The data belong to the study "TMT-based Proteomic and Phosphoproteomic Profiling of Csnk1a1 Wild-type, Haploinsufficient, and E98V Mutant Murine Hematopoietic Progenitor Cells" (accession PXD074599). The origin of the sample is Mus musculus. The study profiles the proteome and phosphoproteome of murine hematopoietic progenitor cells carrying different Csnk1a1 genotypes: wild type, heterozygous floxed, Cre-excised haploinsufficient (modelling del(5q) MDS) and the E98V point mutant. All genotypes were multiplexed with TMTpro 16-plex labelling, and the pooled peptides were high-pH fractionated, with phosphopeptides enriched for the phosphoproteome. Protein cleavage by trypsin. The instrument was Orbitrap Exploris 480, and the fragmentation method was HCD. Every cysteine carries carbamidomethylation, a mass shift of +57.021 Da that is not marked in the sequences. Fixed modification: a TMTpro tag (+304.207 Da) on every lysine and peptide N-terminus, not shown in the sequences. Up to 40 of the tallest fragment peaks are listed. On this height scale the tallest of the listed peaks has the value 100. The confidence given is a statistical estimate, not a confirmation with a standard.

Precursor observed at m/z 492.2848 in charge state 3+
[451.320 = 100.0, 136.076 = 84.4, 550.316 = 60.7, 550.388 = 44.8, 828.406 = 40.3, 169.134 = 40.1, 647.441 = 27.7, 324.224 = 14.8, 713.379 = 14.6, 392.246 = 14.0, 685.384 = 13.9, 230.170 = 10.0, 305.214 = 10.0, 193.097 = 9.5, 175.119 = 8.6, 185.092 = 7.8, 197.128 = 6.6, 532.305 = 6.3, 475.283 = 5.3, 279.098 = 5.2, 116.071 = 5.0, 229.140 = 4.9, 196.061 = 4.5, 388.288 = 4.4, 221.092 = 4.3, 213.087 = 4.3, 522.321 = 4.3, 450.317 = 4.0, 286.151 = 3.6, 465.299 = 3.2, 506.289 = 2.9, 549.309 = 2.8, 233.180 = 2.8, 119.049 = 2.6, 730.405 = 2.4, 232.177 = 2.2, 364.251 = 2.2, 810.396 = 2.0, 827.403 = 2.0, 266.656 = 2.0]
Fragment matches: 451.32 = y1 | 550.39 = y2 | 647.44 = y3 | 324.22 = y3²⁺ | 392.25 = b1 | 550.32 = b3 | 713.38 = b4 | 828.41 = b5 | 475.28 = b2-H2O | 532.31 = b3-H2O | 810.40 = b5-H2O | 364.25 = a1 | 465.30 = a2 | 522.32 = a3 | 685.38 = a4 | 169.13 = int(PV-CO) | 185.09 = int(DP-CO) | 193.10 = int(GY-CO) | 197.13 = int(PV) | 213.09 = int(DP) | 221.09 = int(GY) | 279.10 = int(YD) | 136.08 = immonium Y | 305.21 = intact tag
Peptide call: STGYDPVK (prob. 99%)
Monoisotopic mass: 1473.8324 Da; Precursor error: +0.1 ppm; Explained intensity: 89%; Bond coverage: 6 of 7; Protein: SUMO-activating enzyme subunit 2 (Uba2, Q9Z1F9); Position in protein: 246-253; Taxon: Mus musculus